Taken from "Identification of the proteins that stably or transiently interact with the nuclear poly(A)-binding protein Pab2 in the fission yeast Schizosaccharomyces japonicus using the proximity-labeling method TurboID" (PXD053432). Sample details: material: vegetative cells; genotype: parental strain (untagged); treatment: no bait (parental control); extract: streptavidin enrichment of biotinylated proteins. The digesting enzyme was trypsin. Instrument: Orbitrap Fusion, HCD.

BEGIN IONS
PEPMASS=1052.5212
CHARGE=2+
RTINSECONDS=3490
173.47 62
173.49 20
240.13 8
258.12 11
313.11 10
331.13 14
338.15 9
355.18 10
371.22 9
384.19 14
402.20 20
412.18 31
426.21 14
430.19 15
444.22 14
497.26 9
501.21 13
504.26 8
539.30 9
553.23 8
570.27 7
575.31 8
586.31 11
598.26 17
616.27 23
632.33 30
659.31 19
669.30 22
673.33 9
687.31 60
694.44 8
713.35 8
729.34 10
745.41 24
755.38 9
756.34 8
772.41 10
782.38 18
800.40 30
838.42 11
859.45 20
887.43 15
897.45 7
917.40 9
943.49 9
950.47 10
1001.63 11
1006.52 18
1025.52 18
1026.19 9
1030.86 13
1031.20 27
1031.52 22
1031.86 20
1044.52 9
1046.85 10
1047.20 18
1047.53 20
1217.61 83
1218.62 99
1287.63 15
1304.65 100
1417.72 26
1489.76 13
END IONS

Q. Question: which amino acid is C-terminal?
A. Lysine (K).

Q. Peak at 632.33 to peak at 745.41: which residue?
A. The match is leucine or isoleucine (L/I): gap 113.08, residue mass 113.08.

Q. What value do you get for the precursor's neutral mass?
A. Mass (neutral) 2103.028 Da, computed as (m/z − 1.00728) × 2.

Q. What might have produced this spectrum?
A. AGDSVWAISPNFNLGADELK (0.99)

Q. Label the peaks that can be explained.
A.
504.26  y4
575.31  y5
632.33  y6
745.41  y7
859.45  y8
1006.52  y9
1217.61  y11
1304.65  y12
1417.72  y13
331.13  b4
430.19  b5
616.27  b6
687.31  b7
800.40  b8
887.43  b9
1287.63  y12-NH3
313.11  b4-H2O
412.18  b5-H2O
598.26  b6-H2O
669.30  b7-H2O
782.38  b8-H2O
402.20  a5
659.31  a7
258.12  int. WA
444.22  int. SVWA
1218.62  y11 iso1

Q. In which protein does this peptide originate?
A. Profilin (cdc3, B6K8A4), residues 26 to 45.

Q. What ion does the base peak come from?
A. m/z 1304.65, ion y12, the last 12 residues (SPNFNLGADELK), charge 1+.

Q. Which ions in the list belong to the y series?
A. y4, y5, y6, y7, y8, y9, y11, y12 and y13.